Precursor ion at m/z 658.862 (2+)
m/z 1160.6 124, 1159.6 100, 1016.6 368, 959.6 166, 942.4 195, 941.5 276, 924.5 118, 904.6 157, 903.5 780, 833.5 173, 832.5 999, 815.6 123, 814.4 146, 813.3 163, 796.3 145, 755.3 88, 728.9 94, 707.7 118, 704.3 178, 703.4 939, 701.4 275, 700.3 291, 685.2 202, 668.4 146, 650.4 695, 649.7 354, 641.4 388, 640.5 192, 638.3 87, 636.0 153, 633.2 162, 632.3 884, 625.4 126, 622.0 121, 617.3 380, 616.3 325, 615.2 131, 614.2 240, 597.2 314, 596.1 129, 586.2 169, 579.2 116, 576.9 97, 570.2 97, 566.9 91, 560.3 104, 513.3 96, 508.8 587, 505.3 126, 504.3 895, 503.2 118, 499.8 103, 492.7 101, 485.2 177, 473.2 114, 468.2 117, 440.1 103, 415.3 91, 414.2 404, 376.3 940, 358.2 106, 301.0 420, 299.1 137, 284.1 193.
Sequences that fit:
1. WNLAEAQQK(tmt) (prob. 0.99)
Mods: a TMT 6/10/11-plex tag on K9; Elemental formula: C56[13C]4H94N15[15N]O17; Theoretical neutral mass: 1315.7087 Da; Matched intensity: 63%; Bond coverage: 7 of 8; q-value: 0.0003; From protein: Hsp90 co-chaperone Cdc37-like 1 (CDC37L1, Q7L3B6); Location: 69-77; Protein's organism: Homo sapiens; Stretches of unproven order: W1-N2
Labelled peaks:
m/z 1160.6 124 = none, 1159.6 100 = none, 1016.6 368 = y7, 959.6 166 = none, 942.4 195 = b8 isotope, 941.5 276 = b8, 924.5 118 = none, 904.6 157 = y6 isotope, 903.5 780 = y6, 833.5 173 = y5 isotope, 832.5 999 = y5, 815.6 123 = none, 814.4 146 = none, 813.3 163 = b7, 796.3 145 = b7-NH3, 755.3 88 = none, 728.9 94 = none, 707.7 118 = none, 704.3 178 = y4 isotope, 703.4 939 = y4, 701.4 275 = none, 700.3 291 = none, 685.2 202 = b6, 668.4 146 = none, 650.4 695 = none, 649.7 354 = precursor-H2O(2+), 641.4 388 = none, 640.5 192 = none, 638.3 87 = none, 636.0 153 = none, 633.2 162 = y3 isotope, 632.3 884 = y3, 625.4 126 = none, 622.0 121 = none, 617.3 380 = none, 616.3 325 = none, 615.2 131 = none, 614.2 240 = b5, 597.2 314 = none, 596.1 129 = none, 586.2 169 = a5, 579.2 116 = none, 576.9 97 = none, 570.2 97 = none, 566.9 91 = none, 560.3 104 = none, 513.3 96 = none, 508.8 587 = y7(2+), 505.3 126 = y2 isotope, 504.3 895 = y2, 503.2 118 = none, 499.8 103 = none, 492.7 101 = none, 485.2 177 = b4, 473.2 114 = none, 468.2 117 = b4-NH3, 440.1 103 = none, 415.3 91 = b3 isotope, 414.2 404 = b3, 376.3 940 = y1, 358.2 106 = y1-H2O, 301.0 420 = b2, 299.1 137 = none, 284.1 193 = b2-NH3.

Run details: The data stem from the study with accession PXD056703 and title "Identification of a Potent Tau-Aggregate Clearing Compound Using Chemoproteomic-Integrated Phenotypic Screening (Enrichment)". Taxon: Homo sapiens. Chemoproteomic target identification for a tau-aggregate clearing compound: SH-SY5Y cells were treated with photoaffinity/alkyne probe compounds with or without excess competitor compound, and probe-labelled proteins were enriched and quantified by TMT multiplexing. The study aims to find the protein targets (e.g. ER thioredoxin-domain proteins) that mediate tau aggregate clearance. Proteins were digested with trypsin. The spectra come from Orbitrap Fusion Lumos, and fragmentation was by CID. Low-resolution MS/MS; allow 0.5 m/z on fragment masses.